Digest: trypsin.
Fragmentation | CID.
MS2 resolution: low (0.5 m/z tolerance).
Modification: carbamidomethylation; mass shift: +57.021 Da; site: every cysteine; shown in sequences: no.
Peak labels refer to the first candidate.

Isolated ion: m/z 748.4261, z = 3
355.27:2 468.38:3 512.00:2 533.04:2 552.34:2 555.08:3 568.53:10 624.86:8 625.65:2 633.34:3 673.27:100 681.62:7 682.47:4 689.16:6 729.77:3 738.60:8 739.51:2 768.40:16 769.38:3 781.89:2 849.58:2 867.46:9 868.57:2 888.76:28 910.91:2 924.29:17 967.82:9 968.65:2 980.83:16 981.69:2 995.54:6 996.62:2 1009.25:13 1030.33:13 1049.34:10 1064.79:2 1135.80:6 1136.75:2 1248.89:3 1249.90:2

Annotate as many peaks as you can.
552.34 -> y4; 768.40 -> y6; 867.46 -> y7; 995.54 -> y8; 888.76 -> y15++; 924.29 -> y16++; 980.83 -> y17++; 1030.33 -> y18++; 468.38 -> b5; 1064.79 -> b10; 1135.80 -> b11; 568.53 -> b11++; 1248.89 -> b12; 624.86 -> b12++; 689.16 -> b13++; 738.60 -> b14++; 781.89 -> b15++; 967.82 -> b18++; 1049.34 -> b19++; 769.38 -> y6 isotope; 868.57 -> y7 isotope; 996.62 -> y8 isotope; 1136.75 -> b11 isotope; 1249.90 -> b12 isotope

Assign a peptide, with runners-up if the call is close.
AIVIAPTRELAIQVSEELYK
Est. probability: 99%

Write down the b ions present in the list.
b5, b10, b11, b12, b13, b14, b15, b18 and b19.

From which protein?
DEAD-box ATP-dependent RNA helicase CshA (cshA, P96614), residues 74 to 93.

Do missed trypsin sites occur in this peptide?
1 (after R8).